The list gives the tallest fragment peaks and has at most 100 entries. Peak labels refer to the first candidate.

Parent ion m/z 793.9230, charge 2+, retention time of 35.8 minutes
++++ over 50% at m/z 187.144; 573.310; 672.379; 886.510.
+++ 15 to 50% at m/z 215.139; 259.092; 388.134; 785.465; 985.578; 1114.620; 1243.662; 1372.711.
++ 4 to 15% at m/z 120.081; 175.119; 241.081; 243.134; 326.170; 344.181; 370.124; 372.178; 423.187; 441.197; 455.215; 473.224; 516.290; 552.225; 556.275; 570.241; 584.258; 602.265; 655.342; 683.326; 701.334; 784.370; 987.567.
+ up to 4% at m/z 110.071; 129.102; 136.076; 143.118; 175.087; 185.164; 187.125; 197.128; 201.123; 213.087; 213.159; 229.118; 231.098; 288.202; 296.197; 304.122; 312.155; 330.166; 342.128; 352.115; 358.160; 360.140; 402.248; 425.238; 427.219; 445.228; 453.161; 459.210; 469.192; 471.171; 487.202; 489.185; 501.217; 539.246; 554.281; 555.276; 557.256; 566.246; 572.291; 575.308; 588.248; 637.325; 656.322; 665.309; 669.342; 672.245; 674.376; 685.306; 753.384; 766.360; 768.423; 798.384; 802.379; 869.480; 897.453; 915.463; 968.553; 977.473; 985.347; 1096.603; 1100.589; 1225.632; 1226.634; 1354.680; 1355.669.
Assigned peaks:
- 175.119: y1
- 185.164: int LV-CO
- 187.144: a2
- 197.128: b2-H2O
- 201.123: int VT
- 213.159: int LV
- 215.139: b2
- 229.118: int EV
- 231.098: int EE-CO
- 241.081: int EE-H2O
- 243.134: int LE
- 259.092: int EE
- 288.202: y2
- 312.155: int EVT-H2O
- 326.170: b3-H2O
- 330.166: int EVT
- 344.181: b3
- 358.160: int EEV
- 370.124: int EEE-H2O
- 372.178: int LEE
- 388.134: int EEE
- 402.248: y3
- 445.228: a4
- 455.215: b4-H2O
- 459.210: int EEVT
- 473.224: b4
- 487.202: int EEEV
- 501.217: int LEEE
- 516.290: y4
- 573.310: y5
- 584.258: b5-H2O
- 602.265: b5
- 672.379: y6
- 683.326: b6-H2O
- 701.334: b6
- 784.370: b7-H2O
- 785.465: y7
- 802.379: b7
- 869.480: y8-NH3
- 886.510: y8
- 897.453: b8-H2O
- 915.463: b8
- 968.553: y9-NH3
- 985.578: y9
- 1096.603: y10-H2O
- 1114.620: y10
- 1226.634: y11-NH3
- 1243.662: y11
- 1355.669: y12-NH3
- 1372.711: y12
Assignment: TLEEEVTLVGNNLR
Est. probability: 99%
Mods: none | Bonds covered: 12 of 13 | Neutral mass: 1585.831 Da

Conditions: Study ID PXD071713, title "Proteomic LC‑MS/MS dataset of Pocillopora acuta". The sample originates from Pocillopora acuta. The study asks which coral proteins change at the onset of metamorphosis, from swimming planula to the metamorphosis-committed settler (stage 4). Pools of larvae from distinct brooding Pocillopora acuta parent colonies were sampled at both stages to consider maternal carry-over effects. Experimental condition: material: whole larvae (pool of 10); time: planula larva. The protein sample was treated with trypsin for digestion. Setup: Q Exactive HF, HCD.